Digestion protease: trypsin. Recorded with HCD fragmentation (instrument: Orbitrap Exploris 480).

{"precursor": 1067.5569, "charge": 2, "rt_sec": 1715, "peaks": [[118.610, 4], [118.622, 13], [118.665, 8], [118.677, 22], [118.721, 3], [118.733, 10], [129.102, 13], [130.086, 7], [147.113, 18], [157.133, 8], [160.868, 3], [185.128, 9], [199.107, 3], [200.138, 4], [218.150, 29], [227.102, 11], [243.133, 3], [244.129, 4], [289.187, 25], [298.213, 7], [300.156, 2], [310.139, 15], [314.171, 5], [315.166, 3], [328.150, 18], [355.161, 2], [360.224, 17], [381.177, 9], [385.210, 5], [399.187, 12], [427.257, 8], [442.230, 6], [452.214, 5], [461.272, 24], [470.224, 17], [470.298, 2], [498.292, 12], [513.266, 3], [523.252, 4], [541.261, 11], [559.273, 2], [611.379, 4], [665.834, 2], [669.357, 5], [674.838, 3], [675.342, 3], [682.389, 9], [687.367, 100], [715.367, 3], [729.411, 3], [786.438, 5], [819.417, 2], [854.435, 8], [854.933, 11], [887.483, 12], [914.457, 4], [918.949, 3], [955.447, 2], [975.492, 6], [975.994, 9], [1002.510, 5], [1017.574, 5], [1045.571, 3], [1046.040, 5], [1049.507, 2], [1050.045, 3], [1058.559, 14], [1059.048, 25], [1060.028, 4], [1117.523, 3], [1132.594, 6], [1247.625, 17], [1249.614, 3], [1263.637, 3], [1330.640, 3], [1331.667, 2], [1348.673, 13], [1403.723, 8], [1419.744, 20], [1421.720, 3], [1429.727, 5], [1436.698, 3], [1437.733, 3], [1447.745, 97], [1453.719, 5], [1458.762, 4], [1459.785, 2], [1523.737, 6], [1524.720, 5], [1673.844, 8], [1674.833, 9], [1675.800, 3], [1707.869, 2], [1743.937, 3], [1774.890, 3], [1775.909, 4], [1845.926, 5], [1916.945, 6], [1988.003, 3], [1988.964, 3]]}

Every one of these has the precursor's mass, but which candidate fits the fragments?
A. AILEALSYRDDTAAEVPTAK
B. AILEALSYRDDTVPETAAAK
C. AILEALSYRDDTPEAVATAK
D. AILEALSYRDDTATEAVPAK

B, AILEALSYRDDTVPETAAAK.

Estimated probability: 99%
What each peak is: y(1)-18 = 129.102, y(1)-17 = 130.086, y(1) = 147.113, a(2) = 157.133, b(2) = 185.128, internal-PE-28 = 199.107, y(2)-18 = 200.138, y(2) = 218.150, internal-PE = 227.102, internal-LE = 243.133, internal-TAA = 244.129, y(3) = 289.187, b(3) = 298.213, internal-PET-18 = 310.139, internal-LEA = 314.171, internal-TAAA = 315.166, internal-PET = 328.150, y(4) = 360.224, internal-PETA = 399.187, b(4) = 427.257, y(5) = 461.272, internal-PETAA = 470.224, a(5) = 470.298, b(5) = 498.292, internal-PETAAA = 541.261, y(11)^2 = 559.273, b(6) = 611.379, b(12)-18^2 = 665.834, y(7)-18 = 669.357, b(12)^2 = 674.838, b(12)^2 13C = 675.342, y(7) = 687.367, b(13)-18^2 = 715.367, y(8) = 786.438, y(16)^2 = 854.435, y(16)^2 13C = 854.933, y(9) = 887.483, b(17)-18^2 = 914.457, y(17)^2 = 918.949, y(18)^2 = 975.492, y(18)^2 13C = 975.994, y(10) = 1002.510, b(9) = 1017.574, precursor-18^2 = 1058.559, precursor-17^2 = 1059.048, b(10) = 1132.594, b(11) = 1247.625, b(12) = 1348.673, a(13) = 1419.744, b(13)-18 = 1429.727, y(13) = 1436.698, b(13) = 1447.745, y(14) = 1523.737, b(15) = 1673.844, b(15) 13C = 1674.833, y(16) = 1707.869, b(16) = 1774.890, b(17) = 1845.926, b(18) = 1916.945, b(19) = 1988.003